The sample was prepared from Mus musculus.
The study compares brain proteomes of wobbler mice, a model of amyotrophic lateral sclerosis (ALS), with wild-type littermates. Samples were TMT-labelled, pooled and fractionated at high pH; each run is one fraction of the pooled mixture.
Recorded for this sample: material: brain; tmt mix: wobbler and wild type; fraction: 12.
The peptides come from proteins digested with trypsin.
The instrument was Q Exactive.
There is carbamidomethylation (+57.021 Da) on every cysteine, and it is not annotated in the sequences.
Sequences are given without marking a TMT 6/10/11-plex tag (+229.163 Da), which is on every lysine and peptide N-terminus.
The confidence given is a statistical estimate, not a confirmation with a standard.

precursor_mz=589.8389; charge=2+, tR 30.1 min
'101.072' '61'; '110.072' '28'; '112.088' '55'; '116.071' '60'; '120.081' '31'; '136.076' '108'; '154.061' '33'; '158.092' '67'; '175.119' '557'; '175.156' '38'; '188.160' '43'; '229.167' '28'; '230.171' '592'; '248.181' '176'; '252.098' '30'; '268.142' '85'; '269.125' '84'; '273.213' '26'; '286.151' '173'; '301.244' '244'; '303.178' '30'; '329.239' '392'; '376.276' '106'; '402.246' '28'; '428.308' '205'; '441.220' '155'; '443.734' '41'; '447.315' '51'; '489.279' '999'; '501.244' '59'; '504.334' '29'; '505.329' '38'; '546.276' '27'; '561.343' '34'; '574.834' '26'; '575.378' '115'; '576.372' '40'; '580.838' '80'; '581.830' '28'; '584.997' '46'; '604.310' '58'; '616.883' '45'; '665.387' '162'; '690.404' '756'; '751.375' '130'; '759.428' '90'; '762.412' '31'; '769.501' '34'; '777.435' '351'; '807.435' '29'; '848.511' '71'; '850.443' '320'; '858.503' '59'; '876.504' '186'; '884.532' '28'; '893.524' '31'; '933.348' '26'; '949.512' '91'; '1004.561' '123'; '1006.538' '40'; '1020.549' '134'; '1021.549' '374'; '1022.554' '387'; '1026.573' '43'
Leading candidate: VVFDSVQR
Conf.: high
Modified residues: only the fixed ones
Calculated mass: 1177.6658 Da
Error: -2.2 ppm
Matched intensity: 66%
Bonds covered: 7 of 7
Protein match: Acylamino-acid-releasing enzyme (Apeh, Q8R146)
Residues: 376-383
Species: Mus musculus
Order taken from the database: none
Explained peaks: {"101.07": "imm(Q)", "112.09": "imm(R-17)", "120.08": "imm(F)", "158.09": "y1-17", "175.12": "y1", "230.17": "tag ion", "286.15": "y2-17", "301.24": "a1", "303.18": "y2", "329.24": "b1", "402.25": "y3", "428.31": "b2", "489.28": "y4", "575.38": "b3", "580.84": "precursor-18(2+)", "604.31": "y5", "690.40": "b4", "751.38": "y6", "759.43": "b5-18", "777.44": "b5", "848.51": "a6", "850.44": "y7", "876.50": "b6", "1004.56": "b7"}